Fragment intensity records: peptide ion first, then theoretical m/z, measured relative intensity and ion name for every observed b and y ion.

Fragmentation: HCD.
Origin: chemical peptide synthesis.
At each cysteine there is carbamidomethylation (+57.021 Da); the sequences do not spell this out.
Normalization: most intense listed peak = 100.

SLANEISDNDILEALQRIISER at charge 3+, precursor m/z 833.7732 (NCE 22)
mz=201.123 int=19 = b2
mz=272.160 int=8 = b3
mz=386.203 int=5 = b4
mz=515.246 int=15 = b5
mz=543.325 int=2 = y9 2+
mz=607.846 int=1 = y10 2+
mz=628.330 int=6 = b6
mz=664.388 int=2 = y11 2+
mz=715.362 int=1 = b7
mz=720.930 int=3 = y12 2+
mz=778.444 int=3 = y13 2+
mz=835.465 int=7 = y14 2+
mz=892.979 int=15 = y15 2+
mz=936.495 int=100 = y16 2+
mz=993.037 int=59 = y17 2+
mz=1057.558 int=21 = y18 2+
mz=1114.579 int=23 = y19 2+
mz=1150.098 int=21 = y20 2+

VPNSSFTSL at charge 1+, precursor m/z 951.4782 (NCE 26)
mz=197.128 int=10 = b2
mz=219.134 int=5 = y2
mz=311.171 int=24 = b3
mz=320.182 int=6 = y3
mz=398.203 int=38 = b4
mz=485.235 int=42 = b5
mz=554.282 int=4 = y5
mz=632.304 int=74 = b6
mz=641.314 int=8 = y6
mz=733.352 int=73 = b7
mz=755.357 int=11 = y7
mz=820.384 int=41 = b8
mz=852.410 int=100 = y8

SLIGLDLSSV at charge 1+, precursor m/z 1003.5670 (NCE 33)
mz=118.086 int=1 = y1
mz=201.123 int=100 = b2
mz=205.118 int=10 = y2
mz=292.150 int=10 = y3
mz=314.207 int=41 = b3
mz=371.229 int=89 = b4
mz=484.313 int=29 = b5
mz=599.340 int=45 = b6
mz=712.424 int=5 = b7
mz=803.451 int=3 = y8

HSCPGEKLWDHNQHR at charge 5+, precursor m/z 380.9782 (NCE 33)
mz=156.593 int=4 = y2 2+
mz=175.119 int=90 = y1
mz=225.098 int=86 = b2
mz=231.118 int=4 = y5 3+
mz=277.643 int=6 = y4 2+
mz=312.178 int=32 = y2
mz=346.173 int=54 = y5 2+
mz=385.129 int=59 = b3
mz=403.686 int=29 = y6 2+
mz=404.182 int=19 = b10 3+
mz=440.236 int=32 = y3
mz=473.901 int=6 = y11 3+
mz=496.726 int=38 = y7 2+
mz=506.252 int=5 = y12 3+
mz=553.268 int=45 = y8 2+
mz=554.279 int=100 = y4
mz=617.315 int=17 = y9 2+
mz=668.246 int=8 = b6
mz=681.837 int=4 = y10 2+
mz=691.338 int=50 = y5
mz=710.347 int=10 = y11 2+
mz=806.365 int=38 = y6
mz=992.445 int=20 = y7
mz=1105.529 int=8 = y8

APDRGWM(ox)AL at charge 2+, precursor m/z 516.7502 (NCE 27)
mz=132.102 int=18 = y1
mz=169.097 int=4 = b2
mz=203.139 int=37 = y2
mz=284.124 int=2 = b3
mz=342.167 int=3 = b6 2+
mz=350.174 int=9 = y3
mz=415.684 int=100 = b7 2+
mz=440.225 int=5 = b4
mz=451.203 int=57 = b8 2+
mz=481.232 int=46 = y8 2+
mz=497.247 int=3 = b5
mz=683.326 int=21 = b6
mz=749.376 int=3 = y6
mz=830.361 int=55 = b7
mz=864.403 int=14 = y7
mz=901.398 int=28 = b8
mz=961.456 int=7 = y8

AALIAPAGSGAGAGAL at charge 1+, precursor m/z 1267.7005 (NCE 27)
mz=256.166 int=6 = b3
mz=369.250 int=9 = b4
mz=388.219 int=1 = y5
mz=440.287 int=11 = b5
mz=459.256 int=1 = y6
mz=516.278 int=3 = y7
mz=537.340 int=3 = b6
mz=603.310 int=3 = y8
mz=608.377 int=3 = b7
mz=660.331 int=10 = y9
mz=665.398 int=4 = b8
mz=752.430 int=6 = b9
mz=809.452 int=4 = b10
mz=828.421 int=100 = y11
mz=880.489 int=9 = b11
mz=899.458 int=29 = y12
mz=937.510 int=4 = b12
mz=1008.547 int=8 = b13
mz=1012.542 int=2 = y13
mz=1065.569 int=4 = b14
mz=1125.626 int=1 = y14
mz=1136.606 int=6 = b15

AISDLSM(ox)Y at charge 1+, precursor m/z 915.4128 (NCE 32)
mz=182.081 int=4 = y1
mz=185.128 int=46 = b2
mz=272.160 int=17 = b3
mz=329.117 int=59 = y2
mz=387.187 int=100 = b4
mz=416.149 int=45 = y3
mz=500.271 int=17 = b5
mz=529.233 int=7 = y4
mz=587.304 int=16 = b6
mz=731.292 int=4 = y6

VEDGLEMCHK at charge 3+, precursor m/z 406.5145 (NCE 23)
mz=147.113 int=4 = y1
mz=229.118 int=18 = b2
mz=284.172 int=3 = y2
mz=288.125 int=4 = y4 2+
mz=344.145 int=2 = b3
mz=352.646 int=4 = y5 2+
mz=401.167 int=3 = b4
mz=409.188 int=6 = y6 2+
mz=437.699 int=25 = y7 2+
mz=444.202 int=8 = y3
mz=495.213 int=100 = y8 2+
mz=514.251 int=3 = b5
mz=559.734 int=93 = y9 2+
mz=575.243 int=19 = y4
mz=704.285 int=24 = y5
mz=817.370 int=2 = y6
mz=874.391 int=4 = y7

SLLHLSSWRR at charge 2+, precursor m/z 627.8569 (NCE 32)
mz=175.119 int=100 = y1
mz=201.123 int=30 = b2
mz=451.266 int=37 = b4
mz=462.751 int=42 = b8 2+
mz=471.257 int=51 = y7 2+
mz=527.799 int=30 = y8 2+
mz=564.350 int=22 = b5
mz=584.341 int=5 = y9 2+
mz=604.331 int=15 = y4
mz=651.382 int=7 = b6
mz=691.363 int=26 = y5
mz=804.448 int=18 = y6
mz=924.494 int=18 = b8
mz=941.506 int=12 = y7
mz=1080.595 int=25 = b9

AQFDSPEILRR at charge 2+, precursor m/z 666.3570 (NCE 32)
mz=175.119 int=17 = y1
mz=200.103 int=26 = b2
mz=331.220 int=1 = y2
mz=347.171 int=3 = b3
mz=392.245 int=8 = y6 2+
mz=435.761 int=100 = y7 2+
mz=444.304 int=2 = y3
mz=462.198 int=2 = b4
mz=493.275 int=3 = y8 2+
mz=549.230 int=1 = b5
mz=557.388 int=5 = y4
mz=566.809 int=8 = y9 2+
mz=630.838 int=5 = y10 2+
mz=686.431 int=1 = y5
mz=775.326 int=2 = b7
mz=783.484 int=7 = y6
mz=870.516 int=8 = y7
mz=985.543 int=5 = y8
mz=1132.611 int=6 = y9
mz=1157.595 int=8 = b10